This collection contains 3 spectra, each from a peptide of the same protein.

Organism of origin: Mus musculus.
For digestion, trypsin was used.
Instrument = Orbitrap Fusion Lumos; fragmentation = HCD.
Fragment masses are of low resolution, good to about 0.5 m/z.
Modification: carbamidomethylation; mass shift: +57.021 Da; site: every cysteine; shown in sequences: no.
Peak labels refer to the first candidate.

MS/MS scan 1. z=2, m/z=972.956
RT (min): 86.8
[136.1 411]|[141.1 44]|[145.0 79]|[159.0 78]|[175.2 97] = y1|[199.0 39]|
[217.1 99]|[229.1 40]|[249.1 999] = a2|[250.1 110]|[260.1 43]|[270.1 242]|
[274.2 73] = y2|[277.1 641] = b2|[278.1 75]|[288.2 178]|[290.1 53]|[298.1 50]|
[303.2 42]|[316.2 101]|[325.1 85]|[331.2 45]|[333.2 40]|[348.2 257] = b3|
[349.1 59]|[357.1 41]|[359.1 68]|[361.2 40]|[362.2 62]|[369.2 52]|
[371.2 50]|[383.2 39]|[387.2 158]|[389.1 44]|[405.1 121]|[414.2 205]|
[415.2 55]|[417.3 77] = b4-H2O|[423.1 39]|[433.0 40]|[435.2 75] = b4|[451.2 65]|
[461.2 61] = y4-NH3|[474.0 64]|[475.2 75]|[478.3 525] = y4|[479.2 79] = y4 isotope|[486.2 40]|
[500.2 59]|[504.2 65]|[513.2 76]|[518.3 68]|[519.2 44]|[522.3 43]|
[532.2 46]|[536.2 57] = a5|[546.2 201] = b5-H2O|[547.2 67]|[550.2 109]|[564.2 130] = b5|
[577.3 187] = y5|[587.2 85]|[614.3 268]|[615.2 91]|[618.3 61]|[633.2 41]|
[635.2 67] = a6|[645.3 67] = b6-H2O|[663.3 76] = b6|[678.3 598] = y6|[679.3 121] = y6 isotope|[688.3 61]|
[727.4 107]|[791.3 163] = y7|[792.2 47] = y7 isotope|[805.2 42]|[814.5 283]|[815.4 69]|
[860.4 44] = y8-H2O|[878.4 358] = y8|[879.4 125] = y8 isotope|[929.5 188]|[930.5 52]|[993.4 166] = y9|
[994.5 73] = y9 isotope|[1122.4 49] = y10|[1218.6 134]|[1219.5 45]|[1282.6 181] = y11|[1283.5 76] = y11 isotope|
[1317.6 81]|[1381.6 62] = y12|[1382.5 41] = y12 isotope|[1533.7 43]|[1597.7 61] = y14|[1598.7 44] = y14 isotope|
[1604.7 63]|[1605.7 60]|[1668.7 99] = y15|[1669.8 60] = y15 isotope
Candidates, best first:
- YIASEVCEDSITVGM[+15.9949]VR - confident

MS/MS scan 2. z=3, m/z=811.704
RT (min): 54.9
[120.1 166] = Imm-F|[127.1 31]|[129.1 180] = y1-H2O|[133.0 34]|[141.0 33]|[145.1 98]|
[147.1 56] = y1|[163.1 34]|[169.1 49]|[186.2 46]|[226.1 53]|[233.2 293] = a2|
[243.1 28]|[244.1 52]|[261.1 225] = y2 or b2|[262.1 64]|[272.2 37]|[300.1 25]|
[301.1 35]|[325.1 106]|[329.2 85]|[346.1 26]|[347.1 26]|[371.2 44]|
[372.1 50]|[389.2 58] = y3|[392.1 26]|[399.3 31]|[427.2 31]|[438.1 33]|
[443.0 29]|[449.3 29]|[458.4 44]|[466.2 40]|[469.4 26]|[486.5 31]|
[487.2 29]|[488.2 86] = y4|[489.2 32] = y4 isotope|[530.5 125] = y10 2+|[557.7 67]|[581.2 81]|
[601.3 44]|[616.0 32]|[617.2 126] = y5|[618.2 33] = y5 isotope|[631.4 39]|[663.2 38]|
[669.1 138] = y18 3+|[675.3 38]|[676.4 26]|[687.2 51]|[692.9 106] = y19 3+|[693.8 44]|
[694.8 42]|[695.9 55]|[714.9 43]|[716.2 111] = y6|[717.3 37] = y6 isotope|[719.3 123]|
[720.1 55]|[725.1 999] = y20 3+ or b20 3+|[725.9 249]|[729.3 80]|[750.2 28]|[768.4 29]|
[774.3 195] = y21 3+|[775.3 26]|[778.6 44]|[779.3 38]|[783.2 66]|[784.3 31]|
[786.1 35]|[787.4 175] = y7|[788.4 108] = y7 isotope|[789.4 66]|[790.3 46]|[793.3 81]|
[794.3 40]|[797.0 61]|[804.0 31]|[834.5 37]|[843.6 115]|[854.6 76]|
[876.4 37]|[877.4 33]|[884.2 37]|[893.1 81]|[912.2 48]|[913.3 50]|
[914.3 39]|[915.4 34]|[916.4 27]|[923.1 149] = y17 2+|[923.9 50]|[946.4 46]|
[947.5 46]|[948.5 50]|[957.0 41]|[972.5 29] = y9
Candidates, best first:
- LFPACHDSDESDSGKAVEVQNK - confident

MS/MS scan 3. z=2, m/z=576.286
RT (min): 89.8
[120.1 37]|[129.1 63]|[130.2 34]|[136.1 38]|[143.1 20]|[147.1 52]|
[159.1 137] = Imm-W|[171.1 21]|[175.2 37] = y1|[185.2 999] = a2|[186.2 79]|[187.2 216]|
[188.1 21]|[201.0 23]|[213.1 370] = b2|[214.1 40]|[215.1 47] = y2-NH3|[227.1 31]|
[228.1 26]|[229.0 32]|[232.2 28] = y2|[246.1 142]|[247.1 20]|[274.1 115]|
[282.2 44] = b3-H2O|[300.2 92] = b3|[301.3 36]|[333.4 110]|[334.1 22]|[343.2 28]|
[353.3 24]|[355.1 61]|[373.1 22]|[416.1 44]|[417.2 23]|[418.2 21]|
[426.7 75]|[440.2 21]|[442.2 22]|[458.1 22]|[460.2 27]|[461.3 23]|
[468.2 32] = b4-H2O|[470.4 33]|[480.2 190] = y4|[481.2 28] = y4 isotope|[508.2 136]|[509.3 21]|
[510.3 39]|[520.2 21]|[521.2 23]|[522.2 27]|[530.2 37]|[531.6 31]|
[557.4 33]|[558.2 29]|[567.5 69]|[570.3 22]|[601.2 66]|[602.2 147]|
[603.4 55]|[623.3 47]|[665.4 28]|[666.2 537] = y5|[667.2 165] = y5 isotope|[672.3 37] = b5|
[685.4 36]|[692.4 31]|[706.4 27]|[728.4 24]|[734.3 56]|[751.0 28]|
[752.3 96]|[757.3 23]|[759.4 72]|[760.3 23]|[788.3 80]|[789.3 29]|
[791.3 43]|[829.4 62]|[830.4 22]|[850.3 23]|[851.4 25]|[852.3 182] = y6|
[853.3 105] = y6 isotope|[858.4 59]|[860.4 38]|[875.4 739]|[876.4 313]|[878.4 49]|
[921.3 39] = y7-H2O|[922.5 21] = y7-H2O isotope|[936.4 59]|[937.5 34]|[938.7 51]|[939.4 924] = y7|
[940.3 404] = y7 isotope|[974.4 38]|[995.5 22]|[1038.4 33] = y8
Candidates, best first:
- IVSWWM[+15.9949]TGR - confident

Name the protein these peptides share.
DNA (cytosine-5)-methyltransferase 3A (Dnmt3a, O88508).

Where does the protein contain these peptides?
IVSWWMTGR (306-314), LFPACHDSDESDSGKAVEVQNK (379-400), YIASEVCEDSITVGMVR (656-672).

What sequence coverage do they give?
48 of 908 amino acid residues (5%).